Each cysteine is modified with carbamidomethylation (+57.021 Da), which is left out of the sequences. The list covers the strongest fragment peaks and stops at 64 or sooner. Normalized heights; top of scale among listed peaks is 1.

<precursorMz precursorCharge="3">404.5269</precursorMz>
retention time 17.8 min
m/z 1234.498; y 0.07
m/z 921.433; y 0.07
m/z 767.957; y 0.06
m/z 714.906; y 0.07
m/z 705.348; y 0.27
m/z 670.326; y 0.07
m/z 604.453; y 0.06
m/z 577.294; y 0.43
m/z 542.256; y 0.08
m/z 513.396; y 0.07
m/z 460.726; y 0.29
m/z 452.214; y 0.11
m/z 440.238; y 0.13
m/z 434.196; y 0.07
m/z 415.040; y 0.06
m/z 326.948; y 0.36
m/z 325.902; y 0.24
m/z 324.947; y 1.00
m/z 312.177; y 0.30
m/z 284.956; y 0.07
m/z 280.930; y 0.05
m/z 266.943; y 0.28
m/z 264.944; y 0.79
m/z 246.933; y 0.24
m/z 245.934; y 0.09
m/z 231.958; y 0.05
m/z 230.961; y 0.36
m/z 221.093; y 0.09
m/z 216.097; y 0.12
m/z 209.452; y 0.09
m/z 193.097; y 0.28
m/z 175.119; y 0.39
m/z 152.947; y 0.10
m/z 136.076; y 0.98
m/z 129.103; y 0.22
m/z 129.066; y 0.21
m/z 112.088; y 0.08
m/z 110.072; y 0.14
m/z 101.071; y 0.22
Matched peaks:
175.119 y1
312.177 y2
440.238 y3
577.294 y4
705.348 y5
460.726 y7++
542.256 y8++
129.066 b2
452.214 y7-NH3++
101.071 a2
193.097 internal GY-CO
216.097 internal SQ
221.093 internal GY
110.072 Imm-H
112.088 Imm-R-NH3
136.076 Imm-Y
Putative IDs:
#1 AGYSQQHQHR	0.99
Mods: none; Precursor mass error: -0.2 ppm; Matched intensity: 48%; Protein match: DnaJ homolog subfamily B member 14 (DNAJB14, Q8TBM8); Species: Homo sapiens

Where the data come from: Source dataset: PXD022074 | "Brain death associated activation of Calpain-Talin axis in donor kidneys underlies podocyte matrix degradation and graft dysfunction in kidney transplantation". Sample species: Homo sapiens. Recorded for this sample: run type: fraction series; material: kidney cortex biopsy, pooled; fraction: gel slice 15. Protein cleavage by trypsin. Instrument: Q Exactive HF.